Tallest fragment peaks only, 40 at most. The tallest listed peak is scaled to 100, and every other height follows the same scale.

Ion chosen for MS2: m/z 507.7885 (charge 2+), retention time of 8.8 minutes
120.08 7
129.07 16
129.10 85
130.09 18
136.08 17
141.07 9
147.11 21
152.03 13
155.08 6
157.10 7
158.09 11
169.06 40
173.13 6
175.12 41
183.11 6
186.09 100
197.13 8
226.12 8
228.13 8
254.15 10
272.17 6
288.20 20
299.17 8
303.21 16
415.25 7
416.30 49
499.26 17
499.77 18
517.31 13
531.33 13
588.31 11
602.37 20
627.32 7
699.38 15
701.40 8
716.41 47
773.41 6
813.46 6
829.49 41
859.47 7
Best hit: unassigned
Neutral mass: 1013.562 Da

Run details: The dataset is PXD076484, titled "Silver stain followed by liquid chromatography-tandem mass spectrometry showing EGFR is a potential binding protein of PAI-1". Species sampled: Homo sapiens. Sample conditions: strain: Panc-1; material: pancreatic ductal adenocarcinoma cells; treatment: pull-down with bait Flag-PAI-1; extract: anti-Flag immunoprecipitate. The digesting enzyme was trypsin. The instrument in this experiment was Q Exactive Plus; ions were fragmented by HCD.